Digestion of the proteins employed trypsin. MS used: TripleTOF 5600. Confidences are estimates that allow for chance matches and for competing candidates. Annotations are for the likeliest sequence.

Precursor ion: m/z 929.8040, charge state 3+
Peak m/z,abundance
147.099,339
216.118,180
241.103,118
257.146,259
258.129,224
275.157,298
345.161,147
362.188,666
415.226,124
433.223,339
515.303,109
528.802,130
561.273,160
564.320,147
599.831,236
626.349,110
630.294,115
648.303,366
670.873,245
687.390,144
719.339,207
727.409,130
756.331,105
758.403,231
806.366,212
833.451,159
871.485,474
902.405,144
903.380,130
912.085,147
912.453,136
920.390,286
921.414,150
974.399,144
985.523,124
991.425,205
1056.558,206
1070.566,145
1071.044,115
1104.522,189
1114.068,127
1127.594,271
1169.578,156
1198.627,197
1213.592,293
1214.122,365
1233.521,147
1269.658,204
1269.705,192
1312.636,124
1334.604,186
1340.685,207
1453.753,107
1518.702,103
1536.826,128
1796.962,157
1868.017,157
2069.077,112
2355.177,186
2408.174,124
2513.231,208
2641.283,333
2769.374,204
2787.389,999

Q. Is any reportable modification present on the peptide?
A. No reportable modification.

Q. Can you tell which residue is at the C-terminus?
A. Q (glutamine).

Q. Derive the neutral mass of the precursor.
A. 2786.390 Da, from (m/z − 1.00728) × 3.

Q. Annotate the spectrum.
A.
- 561.273: y5
- 599.831: b13(2+)
- 626.349: b14-18(2+)
- 630.294: y6-18
- 648.303: y6
- 670.873: b15(2+)
- 719.339: y7
- 727.409: b16(2+)
- 758.403: b8
- 806.366: y8
- 833.451: b18-18(2+)
- 871.485: b9
- 902.405: y9-18
- 903.380: y9-17
- 920.390: y9
- 974.399: y10-17
- 985.523: b10
- 991.425: y10
- 1056.558: b11
- 1070.566: b23(2+)
- 1104.522: y11
- 1114.068: b24(2+)
- 1127.594: b12
- 1169.578: b25-17(2+)
- 1198.627: b13
- 1269.658: b14
- 1312.636: b28-17(2+)
- 1334.604: y13
- 1340.685: b15
- 1518.702: y15
- 1536.826: b17-18
- 1796.962: b19
- 1868.017: b20
- 2069.077: b22
- 2355.177: b25
- 2513.231: b27
- 2641.283: y28-18
- 2787.389: precursor

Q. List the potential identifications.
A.
* KVTDATAALNAAAAALTELANSASQASQQ, 0.90